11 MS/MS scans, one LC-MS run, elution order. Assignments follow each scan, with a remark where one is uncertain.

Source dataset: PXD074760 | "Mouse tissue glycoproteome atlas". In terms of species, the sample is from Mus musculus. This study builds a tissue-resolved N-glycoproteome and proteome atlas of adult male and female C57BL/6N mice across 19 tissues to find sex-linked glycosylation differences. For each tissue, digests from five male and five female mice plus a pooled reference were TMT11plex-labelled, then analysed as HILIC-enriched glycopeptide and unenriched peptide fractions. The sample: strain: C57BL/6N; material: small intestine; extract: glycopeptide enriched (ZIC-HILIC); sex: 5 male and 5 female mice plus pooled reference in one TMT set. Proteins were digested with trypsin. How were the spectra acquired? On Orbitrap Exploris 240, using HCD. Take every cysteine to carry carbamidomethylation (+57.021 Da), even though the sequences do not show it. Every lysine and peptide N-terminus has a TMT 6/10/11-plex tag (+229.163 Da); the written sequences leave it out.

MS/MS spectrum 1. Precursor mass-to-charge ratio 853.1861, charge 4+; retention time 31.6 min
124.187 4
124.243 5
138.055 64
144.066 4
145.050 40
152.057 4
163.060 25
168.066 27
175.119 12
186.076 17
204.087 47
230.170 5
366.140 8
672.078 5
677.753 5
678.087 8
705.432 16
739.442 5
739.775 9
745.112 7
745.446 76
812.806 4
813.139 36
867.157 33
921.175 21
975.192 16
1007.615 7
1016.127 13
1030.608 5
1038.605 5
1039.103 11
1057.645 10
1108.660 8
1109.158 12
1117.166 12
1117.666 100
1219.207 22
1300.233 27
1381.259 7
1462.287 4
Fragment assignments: nothing assigned
Peptide call: unknown
Neutral mass: 3408.715 Da

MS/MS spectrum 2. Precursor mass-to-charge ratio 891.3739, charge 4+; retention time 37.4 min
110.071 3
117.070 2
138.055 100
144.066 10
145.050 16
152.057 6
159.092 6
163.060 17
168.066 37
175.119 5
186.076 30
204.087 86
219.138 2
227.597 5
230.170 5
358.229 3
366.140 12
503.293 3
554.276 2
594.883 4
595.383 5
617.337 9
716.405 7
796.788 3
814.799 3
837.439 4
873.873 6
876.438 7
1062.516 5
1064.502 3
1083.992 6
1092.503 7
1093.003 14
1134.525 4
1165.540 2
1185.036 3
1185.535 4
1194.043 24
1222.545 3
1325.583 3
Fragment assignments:
- y1+ +R, 175.119
- y5+, 503.293
- y6+ +N, 617.337
- y7+ +V, 716.405
- y8+ +C, 876.438
- y9+ +W, 1062.516
- y10+ +C, 1222.545
- b1+ +Q, 358.229
- HexNAc fragment oxonium, 138.055
- HexNAc fragment oxonium, 144.066
- HexNAc-2H2O oxonium, 168.066
- HexNAc-H2O oxonium, 186.076
- HexNAc oxonium, 204.087
- HexHexNAc oxonium, 366.140
- Y0++, 1092.503
- Y1++, 1194.043
- immonium W, 159.092
- intact tag, 230.170
- Y0++ iso1, 1093.003
Peptide call: QCN(HexNAc2Hex6)GTATCWCVNTAGVR (probable)
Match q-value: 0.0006
Protein's organism: Mus musculus
Neutral mass: 3561.466 Da

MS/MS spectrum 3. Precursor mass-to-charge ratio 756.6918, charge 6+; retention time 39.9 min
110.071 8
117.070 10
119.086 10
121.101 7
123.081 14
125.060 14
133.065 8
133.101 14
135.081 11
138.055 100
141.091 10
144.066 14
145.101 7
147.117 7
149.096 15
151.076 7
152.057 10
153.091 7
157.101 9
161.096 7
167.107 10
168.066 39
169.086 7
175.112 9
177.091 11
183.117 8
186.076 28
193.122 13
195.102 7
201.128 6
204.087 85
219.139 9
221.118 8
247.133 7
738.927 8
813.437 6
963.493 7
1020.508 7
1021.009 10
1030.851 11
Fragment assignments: nothing assigned
Peptide call: none found
Neutral mass: 4534.107 Da

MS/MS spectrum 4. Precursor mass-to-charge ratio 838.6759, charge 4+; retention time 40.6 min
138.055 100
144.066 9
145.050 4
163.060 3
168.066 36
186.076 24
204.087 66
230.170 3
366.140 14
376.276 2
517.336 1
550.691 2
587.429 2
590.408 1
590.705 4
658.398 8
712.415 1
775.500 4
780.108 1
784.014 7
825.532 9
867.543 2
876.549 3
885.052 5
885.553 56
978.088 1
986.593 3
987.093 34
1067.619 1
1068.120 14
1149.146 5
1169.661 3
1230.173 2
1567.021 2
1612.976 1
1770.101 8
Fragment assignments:
- y1+ +K, 376.276
- y3+ +TL, 590.408
- b1+ +K, 587.429
- HexNAc fragment oxonium, 138.055
- HexNAc fragment oxonium, 144.066
- HexNAc-2H2O oxonium, 168.066
- HexNAc-H2O oxonium, 186.076
- HexNAc oxonium, 204.087
- HexHexNAc oxonium, 366.140
- Y1+++, 590.705
- Y2+++, 658.398
- Y3+++, 712.415
- Y0++, 784.014
- Y1++, 885.553
- Y2++, 987.093
- Y3++, 1068.120
- Y4++, 1149.146
- Y5++, 1230.173
- Y0+, 1567.021
- Y1+, 1770.101
- intact tag, 230.170
Peptide call: KLNYTLK carrying about 1785 Da of N-glycan of unsettled composition (probable)
Neutral mass: 3350.674 Da

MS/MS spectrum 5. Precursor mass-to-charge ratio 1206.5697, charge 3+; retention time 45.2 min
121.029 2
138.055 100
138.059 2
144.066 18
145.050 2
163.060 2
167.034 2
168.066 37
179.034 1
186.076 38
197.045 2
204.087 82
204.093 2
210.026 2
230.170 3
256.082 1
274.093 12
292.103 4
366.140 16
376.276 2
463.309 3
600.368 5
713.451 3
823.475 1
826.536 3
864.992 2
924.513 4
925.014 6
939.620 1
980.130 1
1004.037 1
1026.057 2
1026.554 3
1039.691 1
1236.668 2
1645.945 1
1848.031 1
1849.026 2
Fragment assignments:
- y1+ +K, 376.276
- y2+ +S, 463.309
- HexNAc fragment oxonium, 138.055
- HexNAc fragment oxonium, 144.066
- HexNAc-2H2O oxonium, 168.066
- HexNAc-H2O oxonium, 186.076
- HexNAc oxonium, 204.087
- HexHexNAc oxonium, 366.140
- Y1++, 924.513
- Y2++, 1026.057
- Y1+, 1848.031
- intact tag, 230.170
- Y1++ iso1, 925.014
- Y2++ iso1, 1026.554
- Y1+ iso1, 1849.026
Peptide call: TLLGYYNQSK, glycosylated (about 1972 Da of glycan, composition uncertain), taking the precursor as the M+1 isotope peak (probable)
Neutral mass: 3616.687 Da

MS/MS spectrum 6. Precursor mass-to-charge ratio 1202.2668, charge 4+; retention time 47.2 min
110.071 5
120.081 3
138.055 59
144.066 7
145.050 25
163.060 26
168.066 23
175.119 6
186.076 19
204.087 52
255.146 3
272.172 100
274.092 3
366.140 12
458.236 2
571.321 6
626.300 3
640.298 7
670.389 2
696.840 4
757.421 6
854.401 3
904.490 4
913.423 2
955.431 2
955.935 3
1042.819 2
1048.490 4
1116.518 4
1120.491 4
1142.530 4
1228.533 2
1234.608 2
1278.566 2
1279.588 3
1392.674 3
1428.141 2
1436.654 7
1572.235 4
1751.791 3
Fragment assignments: nothing assigned
Peptide call: unassigned
Neutral mass: 4805.038 Da

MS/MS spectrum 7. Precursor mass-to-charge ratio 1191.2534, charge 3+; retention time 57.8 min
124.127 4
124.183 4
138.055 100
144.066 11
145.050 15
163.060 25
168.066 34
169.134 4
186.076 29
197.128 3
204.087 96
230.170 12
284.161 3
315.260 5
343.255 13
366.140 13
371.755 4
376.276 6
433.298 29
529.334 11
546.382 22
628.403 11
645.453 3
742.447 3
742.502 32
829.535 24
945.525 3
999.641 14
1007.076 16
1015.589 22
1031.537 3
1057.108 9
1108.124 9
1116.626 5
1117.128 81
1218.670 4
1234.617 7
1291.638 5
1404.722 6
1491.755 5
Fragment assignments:
- y1+ +K, 376.276
- y2+ +G, 433.298
- y3+ +I, 546.382
- y4+ +V, 645.453
- y5+ +P, 742.502
- y5++, 371.755
- y6+ +S, 829.535
- y8+ +GI, 999.641
- b1+ +I, 343.255
- b2+ +W, 529.334
- b3+ +V, 628.403
- b4+ +N, 742.447
- b7+ +SSD, 1031.537
- a1+, 315.260
- HexNAc fragment oxonium, 138.055
- HexNAc fragment oxonium, 144.066
- HexNAc-2H2O oxonium, 168.066
- HexNAc-H2O oxonium, 186.076
- HexNAc oxonium, 204.087
- HexHexNAc oxonium, 366.140
- Y0++, 1015.589
- Y1++, 1117.128
- Y2++, 1218.670
- internal-PV-CO, 169.134
- internal-PV, 197.128
- internal-SPV, 284.161
- intact tag, 230.170
Peptide call: IWVNSSDGISPVIGK plus an N-glycan near 1541 Da; its composition is open, taking the precursor as the M+1 isotope peak (probable)
Neutral mass: 3570.738 Da

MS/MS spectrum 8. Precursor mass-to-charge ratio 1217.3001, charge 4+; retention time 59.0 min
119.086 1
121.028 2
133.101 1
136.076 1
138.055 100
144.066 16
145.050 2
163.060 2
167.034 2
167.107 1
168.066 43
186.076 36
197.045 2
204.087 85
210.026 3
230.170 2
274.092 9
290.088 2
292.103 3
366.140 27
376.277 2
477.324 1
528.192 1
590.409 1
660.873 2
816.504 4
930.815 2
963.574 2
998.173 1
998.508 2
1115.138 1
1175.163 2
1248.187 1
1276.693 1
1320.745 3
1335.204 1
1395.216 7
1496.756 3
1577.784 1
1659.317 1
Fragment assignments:
- y1+ +K, 376.277
- y2+ +T, 477.324
- y3+ +L, 590.409
- y5+ +PE, 816.504
- y6+ +F, 963.574
- y9+ +PPY, 1320.745
- y9++, 660.873
- HexNAc fragment oxonium, 138.055
- HexNAc fragment oxonium, 144.066
- HexNAc-2H2O oxonium, 168.066
- HexNAc-H2O oxonium, 186.076
- HexNAc oxonium, 204.087
- NeuAc-H2O oxonium, 274.092
- NeuAc oxonium, 292.103
- HexHexNAc oxonium, 366.140
- Hex2HexNAc oxonium, 528.192
- Y2+++, 998.173
- Y1++, 1395.216
- Y2++, 1496.756
- Y3++, 1577.784
- immonium Y, 136.076
- intact tag, 230.170
- Y2+++ iso1, 998.508
Peptide call: CRN(HexNAc5Hex6NeuAc1)DTLNYPPYFPELTK isolated at M+1 (probable)
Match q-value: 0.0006
Protein's organism: Mus musculus
Neutral mass: 4865.171 Da (M+1 peak)

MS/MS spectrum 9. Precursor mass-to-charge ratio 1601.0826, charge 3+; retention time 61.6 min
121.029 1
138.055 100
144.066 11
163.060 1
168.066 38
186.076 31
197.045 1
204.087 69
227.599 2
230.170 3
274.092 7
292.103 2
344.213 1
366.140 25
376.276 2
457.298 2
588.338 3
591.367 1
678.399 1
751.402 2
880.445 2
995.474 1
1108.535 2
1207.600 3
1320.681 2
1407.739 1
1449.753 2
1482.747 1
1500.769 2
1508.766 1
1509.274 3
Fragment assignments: nothing assigned
Peptide call: not identified
Neutral mass: 4800.226 Da

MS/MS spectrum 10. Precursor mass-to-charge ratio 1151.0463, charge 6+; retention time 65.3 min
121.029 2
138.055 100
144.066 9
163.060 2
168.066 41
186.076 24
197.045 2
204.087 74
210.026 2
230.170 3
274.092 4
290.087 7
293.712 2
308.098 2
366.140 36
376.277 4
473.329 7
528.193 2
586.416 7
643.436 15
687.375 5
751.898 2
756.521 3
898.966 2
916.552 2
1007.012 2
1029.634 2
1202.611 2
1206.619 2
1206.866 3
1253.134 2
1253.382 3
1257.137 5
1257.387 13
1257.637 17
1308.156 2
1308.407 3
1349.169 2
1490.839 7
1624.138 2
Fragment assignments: nothing assigned
Peptide call: no confident match
Neutral mass: 6900.234 Da

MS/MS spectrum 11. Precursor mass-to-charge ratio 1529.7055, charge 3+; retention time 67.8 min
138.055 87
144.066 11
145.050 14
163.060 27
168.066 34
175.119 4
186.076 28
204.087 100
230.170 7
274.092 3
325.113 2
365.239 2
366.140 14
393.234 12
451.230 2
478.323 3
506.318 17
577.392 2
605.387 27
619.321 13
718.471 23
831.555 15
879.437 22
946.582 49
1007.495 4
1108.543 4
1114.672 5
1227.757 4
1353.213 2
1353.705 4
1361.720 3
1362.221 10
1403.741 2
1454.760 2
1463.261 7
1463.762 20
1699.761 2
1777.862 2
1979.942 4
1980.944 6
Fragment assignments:
- y1+ +R, 175.119
- y3+ +FE, 451.230
- y5+ +PA, 619.321
- y7+ +PY, 879.437
- y8+ +Q, 1007.495
- y9+ +T, 1108.543
- b1+ +Y, 393.234
- b2+ +I, 506.318
- b3+ +V, 605.387
- b4+ +I, 718.471
- b5+ +L, 831.555
- b6+ +D, 946.582
- b8+ +PA, 1114.672
- b9+ +I, 1227.757
- a1+, 365.239
- a2+, 478.323
- a3+, 577.392
- HexNAc fragment oxonium, 138.055
- HexNAc fragment oxonium, 144.066
- HexNAc-2H2O oxonium, 168.066
- HexNAc-H2O oxonium, 186.076
- HexNAc oxonium, 204.087
- HexHexNAc oxonium, 366.140
- Y0++, 1361.720
- Y1++, 1463.261
- intact tag, 230.170
- Y0++ iso1, 1362.221
- Y1++ iso1, 1463.762
Peptide call: YIVILDPAISGNETQPYPAFER, glycosylated (about 1865 Da of glycan, composition uncertain) (probable)
Neutral mass: 4586.095 Da